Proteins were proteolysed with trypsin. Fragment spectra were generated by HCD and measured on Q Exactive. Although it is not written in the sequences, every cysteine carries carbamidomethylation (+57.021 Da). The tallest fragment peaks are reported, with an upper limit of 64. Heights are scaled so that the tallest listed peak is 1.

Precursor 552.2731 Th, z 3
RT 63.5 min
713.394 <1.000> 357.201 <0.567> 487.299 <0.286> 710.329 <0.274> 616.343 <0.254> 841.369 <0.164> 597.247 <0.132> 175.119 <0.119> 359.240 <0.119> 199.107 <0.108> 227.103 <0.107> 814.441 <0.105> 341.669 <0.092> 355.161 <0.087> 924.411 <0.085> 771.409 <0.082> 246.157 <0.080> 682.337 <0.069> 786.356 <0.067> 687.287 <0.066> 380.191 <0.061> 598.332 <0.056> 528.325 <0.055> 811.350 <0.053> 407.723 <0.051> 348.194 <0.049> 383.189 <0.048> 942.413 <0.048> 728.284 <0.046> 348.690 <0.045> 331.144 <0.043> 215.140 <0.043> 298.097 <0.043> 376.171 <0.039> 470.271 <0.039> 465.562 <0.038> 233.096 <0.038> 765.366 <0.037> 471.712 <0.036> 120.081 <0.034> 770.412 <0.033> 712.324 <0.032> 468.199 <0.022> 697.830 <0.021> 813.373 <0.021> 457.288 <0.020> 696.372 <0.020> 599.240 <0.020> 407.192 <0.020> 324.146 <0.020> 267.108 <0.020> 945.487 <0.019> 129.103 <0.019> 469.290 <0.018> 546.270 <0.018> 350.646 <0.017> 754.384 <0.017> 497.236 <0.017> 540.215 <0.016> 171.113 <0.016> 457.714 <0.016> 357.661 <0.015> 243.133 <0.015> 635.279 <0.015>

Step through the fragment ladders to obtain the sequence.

The neutral mass is 1653.797 Da for the 3+ precursor at m/z 552.2731.

y fragments, read from the C-terminus, starting with one water and one proton (19.018):
y1 175.119: +156.101 = R
y2 246.157: +71.038 = A
y3 359.240: +113.083 = L/I
y4 487.299: +128.059 = Q
y5 616.343: +129.044 = E
y6 713.394: +97.051 = P
y7 814.441: +101.047 = T
y8 945.487: +131.046 = M
Whole peptide (MH+) minus the last y ion: 709.32 = unidentified residues

The b ladder begins at 1.007 (a proton) and is read from the N-terminus:
b2 243.133: +242.126 = a gap that may be E + L/I, or K + N (this step gives no order)
b3 380.191: +137.058 = H
b5 597.247: +217.056 = a gap that may be C(+57.02) + G (this step gives no order)
b6 710.329: +113.082 = L/I
b7 841.369: +131.040 = M
b8 942.413: +101.044 = T

Sequence with mass gaps: <gap 242.126>H<gap 217.056>LMTPEQLAR. Leu and Ile weigh the same, so both are written L.

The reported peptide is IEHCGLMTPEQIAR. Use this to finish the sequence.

242.126 Da is IE, whose residues add up to 242.127.
217.056 Da is C[Carbamidomethyl]G, whose residues add up to 217.052.
Total: 1653.797 Da calculated, 1653.797 Da from the precursor.

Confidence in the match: near certain
Fragment annotation: 175.119 (y(1)); 246.157 (y(2)); 359.240 (y(3)); 487.299 (y(4)); 616.343 (y(5)); 713.394 (y(6)); 357.201 (y(6)++); 814.441 (y(7)); 407.723 (y(7)++); 945.487 (y(8)); 243.133 (b(2)); 380.191 (b(3)); 597.247 (b(5)); 710.329 (b(6)); 841.369 (b(7)); 942.413 (b(8)); 471.712 (b(8)++); 469.290 (y(4)-H2O); 470.271 (y(4)-NH3); 598.332 (y(5)-H2O); 696.372 (y(6)-NH3); 348.194 (y(6)-H2O++); 348.690 (y(6)-NH3++); 697.830 (y(12)-H2O++); 924.411 (b(8)-H2O); 215.140 (a(2)); 682.337 (a(6)); 813.373 (a(7)); 546.270 (precursor-H2O+++); 171.113 (internal GL); 199.107 (internal TP); 227.103 (internal PE); 233.096 (internal MT); 267.108 (internal EH); 298.097 (internal HC); 331.144 (internal CGL); 355.161 (internal PEQ); 468.199 (internal HCGL)
Likely interfering peptide: HWSFEVVNEAGRPK (3+), giving 324.146 (b(2)); 457.288 (y(4)); 528.325 (y(5)); 687.287 (b(5)); 771.409 (y(7)); 786.356 (b(6))